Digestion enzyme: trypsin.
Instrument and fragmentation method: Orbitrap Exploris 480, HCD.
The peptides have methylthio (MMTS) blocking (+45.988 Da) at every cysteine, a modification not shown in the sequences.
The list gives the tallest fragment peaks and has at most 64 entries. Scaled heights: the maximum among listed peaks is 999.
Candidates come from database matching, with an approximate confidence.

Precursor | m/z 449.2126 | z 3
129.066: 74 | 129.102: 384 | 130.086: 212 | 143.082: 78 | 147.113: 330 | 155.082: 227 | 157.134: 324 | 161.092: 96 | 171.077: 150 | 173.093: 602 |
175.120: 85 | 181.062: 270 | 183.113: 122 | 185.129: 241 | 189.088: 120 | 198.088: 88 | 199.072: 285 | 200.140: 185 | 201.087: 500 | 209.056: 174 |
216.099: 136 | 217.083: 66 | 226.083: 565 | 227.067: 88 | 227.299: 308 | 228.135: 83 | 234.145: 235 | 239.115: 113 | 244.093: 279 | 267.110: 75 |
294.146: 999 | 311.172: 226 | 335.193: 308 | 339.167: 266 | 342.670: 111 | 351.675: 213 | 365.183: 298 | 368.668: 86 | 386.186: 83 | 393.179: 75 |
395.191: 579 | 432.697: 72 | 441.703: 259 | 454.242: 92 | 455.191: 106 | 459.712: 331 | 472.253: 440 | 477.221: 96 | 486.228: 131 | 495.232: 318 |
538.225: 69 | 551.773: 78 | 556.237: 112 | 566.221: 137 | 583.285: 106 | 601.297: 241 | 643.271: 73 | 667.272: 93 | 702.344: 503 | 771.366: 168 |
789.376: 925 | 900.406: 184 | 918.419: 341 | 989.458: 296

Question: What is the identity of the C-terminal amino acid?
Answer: That is lysine (K).

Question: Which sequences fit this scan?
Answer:
#1 ENLAESTEHTSK [99%]

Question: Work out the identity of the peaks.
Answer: 789.376: y7, 173.093: int(AE-28), 395.191: y7^2, 226.083: b2-18, 702.344: y6, 201.087: int(AE), 472.253: y4, 129.102: y1-18, 918.419: y8, 459.712: y8^2, 147.113: y1, 157.134: int(LA-28), 495.232: y9^2, 335.193: y3, 989.458: y9, 199.072: int(ES-18), 244.093: b2, 339.167: b3-18, 185.129: int(LA), 601.297: y5, 234.145: y2, 351.675: y6^2, 130.086: y1-17, 200.140: int(NL-28), 900.406: y8-18, 771.366: y7-18, 171.077: int(ST-18), 216.099: a2, 486.228: y9-18^2, 189.088: int(ST), 239.115: int(HT), 342.670: y6-18^2, 583.285: y5-18, 455.191: int(STEH), 161.092: int(ST-28), 454.242: y4-18, 227.067: b2-17, 228.135: int(NL), 386.186: y7-18^2, 551.773: y10^2, 267.110: int(EH), 217.083: int(ES)

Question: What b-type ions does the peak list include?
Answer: b2.